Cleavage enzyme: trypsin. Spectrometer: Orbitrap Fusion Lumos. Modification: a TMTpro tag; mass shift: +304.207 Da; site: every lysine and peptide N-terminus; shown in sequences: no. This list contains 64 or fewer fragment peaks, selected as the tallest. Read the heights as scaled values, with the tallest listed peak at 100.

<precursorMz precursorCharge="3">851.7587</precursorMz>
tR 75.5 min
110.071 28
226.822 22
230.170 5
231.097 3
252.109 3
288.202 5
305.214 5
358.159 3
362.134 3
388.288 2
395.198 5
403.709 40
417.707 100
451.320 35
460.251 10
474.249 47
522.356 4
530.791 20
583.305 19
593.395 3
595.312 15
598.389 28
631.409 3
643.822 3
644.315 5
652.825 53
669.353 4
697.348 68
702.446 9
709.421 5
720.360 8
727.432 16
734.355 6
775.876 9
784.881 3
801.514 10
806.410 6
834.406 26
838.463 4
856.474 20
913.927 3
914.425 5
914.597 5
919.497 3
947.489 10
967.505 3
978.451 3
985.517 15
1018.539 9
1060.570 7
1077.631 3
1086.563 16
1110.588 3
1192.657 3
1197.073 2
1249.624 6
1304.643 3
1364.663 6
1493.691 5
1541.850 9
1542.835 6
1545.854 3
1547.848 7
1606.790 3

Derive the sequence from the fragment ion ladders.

The precursor m/z of 851.7587 at charge 3+ translates to a neutral mass of 2552.254 Da.

y series | from C-terminus | start H2O + H+ (19.018):
y1 451.320: +432.302 = K(+304.21)
y2 598.389: +147.069 = F
y3 727.432: +129.043 = E
y4 856.474: +129.042 = E
y5 985.517: +129.043 = E
y6 1086.563: +101.046 = T
y7 1249.624: +163.061 = Y
y8 1364.663: +115.039 = D
y9 1493.691: +129.028 = E
y10 1606.790: +113.099 = L/I
Delta (MH+ - last y): 946.47 = a gap, not read here

Reading the b ions from the N-terminus, with a proton (1.007) as the start:
b2 583.305: +582.298 = a gap that may be D + Y, or F + M, or M + M(+15.99), after taking off the terminal +304.21 (this step gives no order)
b3 697.348: +114.043 = N
b4 834.406: +137.058 = H
b5 947.489: +113.083 = L/I
b6 1060.570: +113.081 = L/I
b8 1304.643: +244.073 = a gap that may be D + E, or M(+15.99) + P (this step gives no order)

These singly charged ions give only part of the sequence: <gap 582.298>NHLLEDYTEEEFK. Mass does not tell L from I, so L stands for either.

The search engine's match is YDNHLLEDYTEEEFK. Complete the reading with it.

The gap of 582.298 is (+304.21)-YD, calculated 582.297.
The whole peptide comes to 2552.257 Da, against 2552.254 measured.

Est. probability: 99%
Peak labels: imm. H = 110.071, int. TE = 231.097, int. NH = 252.109, whole tag = 305.214, int. LED = 358.159, b4++ = 417.707, y1+ = 451.320, b5++ = 474.249, b6++ = 530.791, b2+ = 583.305, b7++ = 595.312, y2+ = 598.389, b8-H2O++ = 643.822, b8-NH3++ = 644.315, b8++ = 652.825, a3+ = 669.353, b3+ = 697.348, y3-H2O+ = 709.421, y3+ = 727.432, b9++ = 734.355, b10-H2O++ = 775.876, b10++ = 784.881, a4+ = 806.410, b4+ = 834.406, y4-H2O+ = 838.463, y4+ = 856.474, b12++ = 913.927, b12++ isotope = 914.425, a5+ = 919.497, b5+ = 947.489, y5-H2O+ = 967.505, b13++ = 978.451, y5+ = 985.517, b6+ = 1060.570, y6+ = 1086.563, y7+ = 1249.624, b8+ = 1304.643, y8+ = 1364.663, y9+ = 1493.691, y10+ = 1606.790